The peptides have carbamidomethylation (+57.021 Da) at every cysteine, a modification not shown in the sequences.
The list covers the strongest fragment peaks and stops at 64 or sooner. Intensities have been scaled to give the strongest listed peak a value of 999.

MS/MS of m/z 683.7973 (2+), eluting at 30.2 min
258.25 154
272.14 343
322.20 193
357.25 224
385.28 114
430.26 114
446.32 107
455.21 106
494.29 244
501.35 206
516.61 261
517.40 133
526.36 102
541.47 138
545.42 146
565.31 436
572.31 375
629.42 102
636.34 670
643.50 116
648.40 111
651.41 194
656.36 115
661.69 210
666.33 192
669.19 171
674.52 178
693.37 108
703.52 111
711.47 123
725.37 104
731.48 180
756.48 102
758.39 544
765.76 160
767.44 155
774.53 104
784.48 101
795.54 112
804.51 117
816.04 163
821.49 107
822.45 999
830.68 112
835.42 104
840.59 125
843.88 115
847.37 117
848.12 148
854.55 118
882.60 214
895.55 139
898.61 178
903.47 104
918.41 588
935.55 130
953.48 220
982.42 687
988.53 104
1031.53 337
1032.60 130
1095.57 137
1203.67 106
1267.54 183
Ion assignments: [(822.45, "y7"), (982.42, "y8"), (636.34, "y6"), (565.31, "y5"), (272.14, "b3"), (494.29, "y4"), (357.25, "a4"), (322.20, "y2"), (1267.54, "y11"), (731.48, "b6"), (545.42, "b5"), (1095.57, "y9"), (385.28, "b4"), (784.48, "b7-18")]
Assignment: VGDLCWAAGDM[Oxidation]R
ID confidence: near certain
Molecular formula: C56H87N17O19S2
Monoisotopic mass: 1365.5806 Da
Precursor error: -0.4 ppm
Share of listed intensity explained: 36%
Bonds covered: 8 of 11
Measured neutral mass: 1365.580 Da

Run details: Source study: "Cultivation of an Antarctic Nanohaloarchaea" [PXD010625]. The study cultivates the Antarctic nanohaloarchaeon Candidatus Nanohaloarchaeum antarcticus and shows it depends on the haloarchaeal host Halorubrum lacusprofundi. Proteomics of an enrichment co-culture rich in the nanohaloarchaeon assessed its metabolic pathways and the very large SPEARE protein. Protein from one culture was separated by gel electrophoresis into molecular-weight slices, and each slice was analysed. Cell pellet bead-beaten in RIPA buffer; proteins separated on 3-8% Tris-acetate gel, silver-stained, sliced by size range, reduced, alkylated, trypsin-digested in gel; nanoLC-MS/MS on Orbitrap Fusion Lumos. Sample conditions: run type: fraction series; organism: Candidatus Nanohaloarchaeum antarcticus with Halorubrum lacusprofundi (enrichment co-culture); material: cells (whole cell protein extract); extract: SDS-PAGE gel slice, in-gel trypsin digest; fraction: gel slice 95-175 kDa. Proteolysis: trypsin. Which instrument? Orbitrap Fusion Lumos. Expect fragment mass errors of up to 0.5 m/z.